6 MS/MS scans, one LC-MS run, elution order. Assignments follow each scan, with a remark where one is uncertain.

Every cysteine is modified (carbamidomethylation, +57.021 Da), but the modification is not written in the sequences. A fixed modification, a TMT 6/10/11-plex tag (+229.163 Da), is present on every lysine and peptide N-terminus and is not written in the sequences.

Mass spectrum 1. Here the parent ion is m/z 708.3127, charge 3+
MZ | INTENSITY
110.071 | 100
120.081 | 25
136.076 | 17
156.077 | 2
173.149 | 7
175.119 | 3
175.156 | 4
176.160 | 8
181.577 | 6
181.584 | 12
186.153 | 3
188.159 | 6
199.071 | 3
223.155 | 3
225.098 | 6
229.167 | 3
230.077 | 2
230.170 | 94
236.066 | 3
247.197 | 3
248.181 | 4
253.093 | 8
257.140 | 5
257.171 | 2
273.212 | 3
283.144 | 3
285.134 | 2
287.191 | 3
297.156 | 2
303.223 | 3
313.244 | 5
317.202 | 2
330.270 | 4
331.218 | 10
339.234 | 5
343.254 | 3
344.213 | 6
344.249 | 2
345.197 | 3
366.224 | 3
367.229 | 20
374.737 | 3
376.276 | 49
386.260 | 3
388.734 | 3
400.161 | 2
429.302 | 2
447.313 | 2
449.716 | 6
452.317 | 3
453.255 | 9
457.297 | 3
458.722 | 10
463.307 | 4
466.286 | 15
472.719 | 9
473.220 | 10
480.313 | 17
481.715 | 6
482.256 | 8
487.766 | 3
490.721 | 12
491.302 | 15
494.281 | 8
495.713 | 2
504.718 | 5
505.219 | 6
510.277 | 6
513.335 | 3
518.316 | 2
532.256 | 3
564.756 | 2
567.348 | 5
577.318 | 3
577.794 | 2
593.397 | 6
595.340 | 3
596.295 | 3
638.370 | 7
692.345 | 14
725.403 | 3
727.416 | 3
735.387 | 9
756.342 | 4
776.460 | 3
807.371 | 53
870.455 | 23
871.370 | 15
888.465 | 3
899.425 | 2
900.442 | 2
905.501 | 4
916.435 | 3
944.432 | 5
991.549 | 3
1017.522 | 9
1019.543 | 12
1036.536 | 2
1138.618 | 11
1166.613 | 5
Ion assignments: 376.276 y1 +K | 491.302 y2 +D | 638.370 y3 +F | 331.218 b1 +T | 494.281 b2 +Y | 756.342 b4 +M[+15.9949]D | 871.370 b5 +D | 504.718 b6^2+ +H | 870.455 y5-H3PO4 | 1017.522 y6-H3PO4 | 577.794 y7-H3PO4^2+ | 577.318 b3-CH4SO | 692.345 b4-CH4SO | 807.371 b5-CH4SO | 944.432 b6-CH4SO | 495.713 b6-H2O^2+ | 303.223 a1 | 466.286 a2 | 400.161 int(DHF) | 110.071 imm(H) | 120.081 imm(F) | 136.076 imm(Y) | 230.170 cleaved tag | 505.219 b6^2+ iso1
Plausible peptides:
1. TYM[+15.9949]DDHFYS[+79.9663]FDK: high

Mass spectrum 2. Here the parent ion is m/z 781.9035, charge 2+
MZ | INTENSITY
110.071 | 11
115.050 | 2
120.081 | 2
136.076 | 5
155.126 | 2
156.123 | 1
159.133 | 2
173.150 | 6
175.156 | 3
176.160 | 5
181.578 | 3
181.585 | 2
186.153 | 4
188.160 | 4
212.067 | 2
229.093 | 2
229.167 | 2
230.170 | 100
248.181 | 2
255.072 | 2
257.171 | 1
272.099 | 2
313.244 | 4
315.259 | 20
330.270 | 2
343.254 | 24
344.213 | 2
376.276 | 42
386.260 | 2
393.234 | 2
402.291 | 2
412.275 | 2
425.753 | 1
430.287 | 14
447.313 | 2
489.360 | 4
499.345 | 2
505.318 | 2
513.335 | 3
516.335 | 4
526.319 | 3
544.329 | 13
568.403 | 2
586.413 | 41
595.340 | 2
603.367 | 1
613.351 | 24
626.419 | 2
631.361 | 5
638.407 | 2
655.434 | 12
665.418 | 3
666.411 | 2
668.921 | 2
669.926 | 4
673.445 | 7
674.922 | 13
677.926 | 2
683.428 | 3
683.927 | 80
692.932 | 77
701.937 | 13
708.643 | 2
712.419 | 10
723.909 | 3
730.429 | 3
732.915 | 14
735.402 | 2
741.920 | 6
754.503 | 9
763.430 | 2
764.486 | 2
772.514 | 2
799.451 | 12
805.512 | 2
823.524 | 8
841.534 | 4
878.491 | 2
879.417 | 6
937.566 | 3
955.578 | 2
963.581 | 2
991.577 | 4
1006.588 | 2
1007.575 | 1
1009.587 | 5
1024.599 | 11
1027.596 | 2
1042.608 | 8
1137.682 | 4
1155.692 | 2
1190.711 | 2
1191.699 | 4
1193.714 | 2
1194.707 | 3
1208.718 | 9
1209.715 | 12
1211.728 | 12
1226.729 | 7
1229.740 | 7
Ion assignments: 376.276 y1 +K | 489.360 y2 +L | 586.413 y3 +P | 343.254 b1 +I | 430.287 b2 +S | 544.329 b3 +N | 568.403 y3-H2O | 655.434 y4-H3PO4 | 735.402 y4-H2O | 754.503 y5-H3PO4 | 412.275 b2-H2O | 526.319 b3-H2O | 613.351 b4-H3PO4 | 712.419 b5-H3PO4 | 879.417 b6-H3PO4 | 315.259 a1 | 402.291 a2 | 516.335 a3 | 732.915 precursor-H3PO4^2+ | 230.170 cleaved tag
Plausible peptides:
1. ISNS[+79.9663]VS[+79.9663]PLK: fairly high
2. IS[+79.9663]NSVS[+79.9663]PLK: very low
From protein: NE-rich protein (PF3D7_0723800, Q8IBL5)

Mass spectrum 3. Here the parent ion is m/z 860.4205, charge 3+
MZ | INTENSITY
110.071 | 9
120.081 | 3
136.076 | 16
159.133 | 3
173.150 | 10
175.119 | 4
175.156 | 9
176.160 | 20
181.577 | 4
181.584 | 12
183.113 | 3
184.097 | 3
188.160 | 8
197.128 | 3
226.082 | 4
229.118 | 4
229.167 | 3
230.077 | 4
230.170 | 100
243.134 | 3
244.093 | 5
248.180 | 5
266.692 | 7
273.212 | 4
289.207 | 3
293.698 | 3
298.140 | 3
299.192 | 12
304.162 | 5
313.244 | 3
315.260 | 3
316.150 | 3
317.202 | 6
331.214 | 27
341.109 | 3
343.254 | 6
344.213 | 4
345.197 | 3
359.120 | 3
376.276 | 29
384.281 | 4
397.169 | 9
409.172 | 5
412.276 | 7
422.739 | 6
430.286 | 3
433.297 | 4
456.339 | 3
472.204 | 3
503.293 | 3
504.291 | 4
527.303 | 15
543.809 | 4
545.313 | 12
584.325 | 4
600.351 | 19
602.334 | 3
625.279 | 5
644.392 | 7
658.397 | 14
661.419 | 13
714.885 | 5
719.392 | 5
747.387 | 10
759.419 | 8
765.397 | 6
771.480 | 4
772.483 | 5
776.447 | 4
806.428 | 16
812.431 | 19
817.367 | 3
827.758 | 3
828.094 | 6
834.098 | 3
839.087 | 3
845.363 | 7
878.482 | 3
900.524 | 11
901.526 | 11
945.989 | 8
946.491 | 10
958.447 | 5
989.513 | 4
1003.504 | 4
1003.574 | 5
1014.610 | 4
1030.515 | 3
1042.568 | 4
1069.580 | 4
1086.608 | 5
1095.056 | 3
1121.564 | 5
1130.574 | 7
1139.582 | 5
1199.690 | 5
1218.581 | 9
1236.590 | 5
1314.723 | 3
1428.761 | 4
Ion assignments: 376.276 y1 +K | 266.692 y2^2+ +R | 661.419 y3 +E | 331.214 y3^2+ | 776.447 y4 +D | 1003.574 y6 +NI | 397.169 b1 +S[+79.9663] | 625.279 b3 +ID | 845.363 b5 +GY | 958.447 b6 +L | 644.392 y3-NH3 | 759.419 y4-NH3 | 1086.608 y7-CH4SO | 1199.690 y8-CH4SO | 1314.723 y9-CH4SO | 1428.761 y10-CH4SO | 412.276 b2-H3PO4 | 527.303 b3-H3PO4 | 584.325 b4-H3PO4 | 747.387 b5-H3PO4 | 989.513 b7-H3PO4 | 1218.581 b9-H3PO4 | 817.367 a5 | 827.758 precursor-H3PO4^3+ | 839.087 precursor-CH4SO^3+ | 341.109 int(END-H2O) | 359.120 int(END) | 472.204 int(LEND) | 136.076 imm(Y) | 230.170 cleaved tag | 828.094 precursor-H3PO4^3+ iso1
Plausible peptides:
1. S[+79.9663]IDGYLENDLM[+15.9949]NIDERK: high
From protein: WD repeat-containing protein, putative (PF3D7_1138800, Q8IHX6)

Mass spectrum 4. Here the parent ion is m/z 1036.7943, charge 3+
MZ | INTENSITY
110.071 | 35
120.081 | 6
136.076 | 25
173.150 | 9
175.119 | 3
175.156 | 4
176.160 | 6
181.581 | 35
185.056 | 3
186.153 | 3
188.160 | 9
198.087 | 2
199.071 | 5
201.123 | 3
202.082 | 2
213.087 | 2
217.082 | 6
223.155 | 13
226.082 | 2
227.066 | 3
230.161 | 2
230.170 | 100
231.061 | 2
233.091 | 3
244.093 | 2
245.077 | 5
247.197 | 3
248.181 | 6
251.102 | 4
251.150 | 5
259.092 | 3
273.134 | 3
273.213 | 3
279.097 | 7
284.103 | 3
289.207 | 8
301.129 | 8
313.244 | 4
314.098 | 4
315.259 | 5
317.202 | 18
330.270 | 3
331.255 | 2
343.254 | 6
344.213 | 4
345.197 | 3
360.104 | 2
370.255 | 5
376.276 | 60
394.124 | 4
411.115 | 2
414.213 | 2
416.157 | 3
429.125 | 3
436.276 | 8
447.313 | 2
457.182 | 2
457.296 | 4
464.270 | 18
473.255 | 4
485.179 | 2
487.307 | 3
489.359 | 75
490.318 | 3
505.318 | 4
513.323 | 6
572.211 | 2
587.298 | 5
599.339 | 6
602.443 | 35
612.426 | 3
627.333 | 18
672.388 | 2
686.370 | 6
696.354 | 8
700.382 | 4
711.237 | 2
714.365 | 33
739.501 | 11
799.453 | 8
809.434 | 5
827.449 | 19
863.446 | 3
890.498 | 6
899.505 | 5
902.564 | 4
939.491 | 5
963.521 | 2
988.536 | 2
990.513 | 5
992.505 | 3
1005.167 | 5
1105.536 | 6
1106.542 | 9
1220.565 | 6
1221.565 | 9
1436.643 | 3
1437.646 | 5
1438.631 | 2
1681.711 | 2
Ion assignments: 376.276 y1 +K | 489.359 y2 +L | 602.443 y3 +I | 739.501 y4 +H | 370.255 y4^2+ | 902.564 y5 +Y | 317.202 b1 +S | 464.270 b2 +F | 627.333 b3 +Y | 714.365 b4 +S | 827.449 b5 +I | 990.513 b6 +Y | 1105.536 b7 +D | 1220.565 b8 +D | 1436.643 b10 +TD | 696.354 b4-H2O | 809.434 b5-H2O | 289.207 a1 | 436.276 a2 | 599.339 a3 | 686.370 a4 | 799.453 a5 | 199.071 int(DT-H2O) | 201.123 int(SI) | 217.082 int(DT) | 223.155 int(HI-CO) | 227.066 int(DE-H2O) | 231.061 int(DD) | 233.091 int(YS-H2O) | 245.077 int(DE) | 251.102 int(YS) | 251.150 int(HI) | 273.134 int(YH-CO) | 279.097 int(YD) | 301.129 int(YH) | 360.104 int(DED) | 394.124 int(YDD) | 414.213 int(YHI) | 416.157 int(DYH) | 110.071 imm(H) | 120.081 imm(F) | 136.076 imm(Y) | 230.170 cleaved tag | 1221.565 b8 iso1 | 1437.646 b10 iso1
Plausible peptides:
1. SFYSIYDDTDEDEDS[+79.9663]DYHILK: fairly high
2. SFYSIYDDT[+79.9663]DEDEDSDYHILK: very low
From protein: Basal complex protein BCP1 (PF3D7_1436200, Q8ILA2)

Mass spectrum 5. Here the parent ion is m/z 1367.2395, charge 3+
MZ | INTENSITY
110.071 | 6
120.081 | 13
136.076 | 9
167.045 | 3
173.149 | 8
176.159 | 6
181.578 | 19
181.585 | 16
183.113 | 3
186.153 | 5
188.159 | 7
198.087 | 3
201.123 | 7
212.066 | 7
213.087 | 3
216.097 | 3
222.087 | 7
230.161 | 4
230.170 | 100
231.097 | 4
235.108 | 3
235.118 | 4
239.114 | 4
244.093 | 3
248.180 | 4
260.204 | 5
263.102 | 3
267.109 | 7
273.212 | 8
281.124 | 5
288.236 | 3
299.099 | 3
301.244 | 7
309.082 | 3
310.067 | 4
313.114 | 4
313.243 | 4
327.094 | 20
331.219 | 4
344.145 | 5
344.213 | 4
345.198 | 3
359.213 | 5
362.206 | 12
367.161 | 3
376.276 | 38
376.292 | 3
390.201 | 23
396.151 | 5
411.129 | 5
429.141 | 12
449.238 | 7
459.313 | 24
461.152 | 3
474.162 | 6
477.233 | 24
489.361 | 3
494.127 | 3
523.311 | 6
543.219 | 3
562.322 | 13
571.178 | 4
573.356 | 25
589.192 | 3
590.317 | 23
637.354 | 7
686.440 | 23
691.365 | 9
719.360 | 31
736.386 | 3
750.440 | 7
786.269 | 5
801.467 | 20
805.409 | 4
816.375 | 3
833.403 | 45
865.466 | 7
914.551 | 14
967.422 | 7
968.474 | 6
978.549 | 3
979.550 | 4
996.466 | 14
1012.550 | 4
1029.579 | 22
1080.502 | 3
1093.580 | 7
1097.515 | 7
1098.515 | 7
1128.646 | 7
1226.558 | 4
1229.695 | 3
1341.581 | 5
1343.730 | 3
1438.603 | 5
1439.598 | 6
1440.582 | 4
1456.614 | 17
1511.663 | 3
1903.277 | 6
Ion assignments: 376.276 y1 +K | 523.311 y2 +M[+15.9949] | 637.354 y3 +N | 750.440 y4 +L | 865.466 y5 +D | 978.549 y6 +I | 1093.580 y7 +D | 390.201 b1 +C | 477.233 b2 +S | 590.317 b3 +L | 719.360 b4 +E | 833.403 b5 +N | 996.466 b6 +Y | 1097.515 b7 +T | 1226.558 b8 +E | 1341.581 b9 +D | 1456.614 b10 +D | 459.313 y2-CH4SO | 573.356 y3-CH4SO | 686.440 y4-CH4SO | 801.467 y5-CH4SO | 914.551 y6-CH4SO | 1029.579 y7-CH4SO | 1128.646 y8-CH4SO | 1229.695 y9-CH4SO | 1343.730 y10-CH4SO | 816.375 b5-NH3 | 1438.603 b10-H2O | 362.206 a1 | 449.238 a2 | 562.322 a3 | 691.365 a4 | 805.409 a5 | 968.474 a6 | 344.145 int(DID) | 461.152 int(TEDD) | 494.127 int(PS[+79.9663]ND) | 120.081 imm(F) | 136.076 imm(Y) | 230.170 cleaved tag | 1098.515 b7 iso1 | 1439.598 b10-H2O iso1
Plausible peptides:
1. CSLENYTEDDVTS[+79.9663]NPS[+79.9663]NDFDNTVDIDLNM[+15.9949]K: very low
2. CSLENYTEDDVT[+79.9663]S[+79.9663]NPSNDFDNTVDIDLNM[+15.9949]K: very low
3. CSLENYTEDDVT[+79.9663]SNPS[+79.9663]NDFDNTVDIDLNM[+15.9949]K: very low
4. CSLENYTEDDVTS[+79.9663]NPSNDFDNT[+79.9663]VDIDLNM[+15.9949]K: very low

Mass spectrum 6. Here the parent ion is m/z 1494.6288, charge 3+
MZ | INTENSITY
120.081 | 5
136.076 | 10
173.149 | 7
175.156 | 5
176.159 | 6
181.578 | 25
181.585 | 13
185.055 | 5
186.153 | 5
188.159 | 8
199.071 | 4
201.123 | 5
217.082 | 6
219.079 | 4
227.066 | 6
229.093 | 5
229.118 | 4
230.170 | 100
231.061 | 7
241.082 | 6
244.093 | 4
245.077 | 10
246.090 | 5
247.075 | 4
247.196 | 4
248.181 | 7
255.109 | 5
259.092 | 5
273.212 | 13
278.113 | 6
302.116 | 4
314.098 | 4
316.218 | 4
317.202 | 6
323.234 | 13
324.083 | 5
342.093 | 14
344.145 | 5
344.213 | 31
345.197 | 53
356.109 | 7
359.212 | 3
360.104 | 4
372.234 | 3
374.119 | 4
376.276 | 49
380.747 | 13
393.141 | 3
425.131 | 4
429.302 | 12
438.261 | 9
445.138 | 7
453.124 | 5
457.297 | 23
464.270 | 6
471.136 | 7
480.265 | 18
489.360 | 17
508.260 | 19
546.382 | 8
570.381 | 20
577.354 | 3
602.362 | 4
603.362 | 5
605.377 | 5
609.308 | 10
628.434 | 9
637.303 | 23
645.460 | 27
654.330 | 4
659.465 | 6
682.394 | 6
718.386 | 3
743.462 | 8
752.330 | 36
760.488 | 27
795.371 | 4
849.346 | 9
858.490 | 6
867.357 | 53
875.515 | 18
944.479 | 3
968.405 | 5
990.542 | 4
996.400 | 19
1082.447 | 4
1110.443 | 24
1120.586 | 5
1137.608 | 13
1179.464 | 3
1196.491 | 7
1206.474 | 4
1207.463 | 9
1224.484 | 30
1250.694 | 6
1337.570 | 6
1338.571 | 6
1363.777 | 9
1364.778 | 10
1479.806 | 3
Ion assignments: 376.276 y1 +K | 489.360 y2 +L | 645.460 y3 +R | 323.234 y3^2+ | 760.488 y4 +D | 380.747 y4^2+ | 875.515 y5 +D | 438.261 y5^2+ | 990.542 y6 +D | 1137.608 y7 +F | 1250.694 y8 +I | 1363.777 y9 +L | 682.394 y9^2+ | 345.197 b1 +D | 508.260 b2 +Y | 637.303 b3 +E | 752.330 b4 +D | 867.357 b5 +D | 996.400 b6 +E | 1110.443 b7 +N | 1224.484 b8 +N | 1337.570 b9 +I | 628.434 y3-NH3 | 743.462 y4-NH3 | 372.234 y4-NH3^2+ | 858.490 y5-NH3 | 1120.586 y7-NH3 | 849.346 b5-H2O | 1206.474 b8-H2O | 1207.463 b8-NH3 | 317.202 a1 | 480.265 a2 | 609.308 a3 | 968.405 a6 | 1082.447 a7 | 1196.491 a8 | 201.123 int(DL-CO) | 217.082 int(ED-CO) | 219.079 int(DM-CO) | 227.066 int(ED-H2O) | 229.093 int(NN) | 229.118 int(DL) | 231.061 int(DD) | 241.082 int(EE-H2O) | 244.093 int(EN) | 245.077 int(ED) | 246.090 int(MN) | 247.075 int(DM) | 259.092 int(EE) | 278.113 int(NY) | 342.093 int(EDD-H2O) | 344.145 int(DDL) | 356.109 int(EDE-H2O) | 360.104 int(EDD) | 374.119 int(EDE) | 393.141 int(NYD) | 120.081 imm(F) | 136.076 imm(Y) | 230.170 cleaved tag | 1338.571 b9 iso1 | 1364.778 y9 iso1
Plausible peptides:
1. DYEDDENNIMS[+79.9663]EDEEDDLDMNYDLIFDDDRLK: medium
2. DYEDDENNIMSEDEEDDLDMNY[+79.9663]DLIFDDDRLK: very low
From protein: Eukaryotic translation initiation factor 2-alpha kinase PK4 (PK4, C6KTB8)

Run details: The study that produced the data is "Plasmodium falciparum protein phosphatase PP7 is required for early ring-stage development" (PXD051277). The sample comes from Plasmodium falciparum 3D7. The study examines the role of the calcium-dependent phosphatase PP7 in asexual blood-stage Plasmodium falciparum using a rapamycin-inducible DiCre gene disruption line. Schizonts from vehicle (DMSO) and rapamycin-treated PP7-HA:loxP parasites (five replicates each) were pooled into one TMT10plex set for phosphoproteomics, so each run mixes both conditions. Recorded for this sample: strain: 3D7 DiCre PP7-HA:loxP; material: schizonts (saponin-lysed parasite pellet); medium: RPMI 1640 with Albumax II in human erythrocytes; extract: SMOAC phosphopeptide enrichment, basic reversed-phase fractionation; tmt channels: vehicle (DMSO) vs rapamycin-induced PP7 disruption, 5 each; fraction: fraction 4. Proteolytic enzyme: trypsin. Spectra were recorded on Orbitrap Eclipse using HCD fragmentation.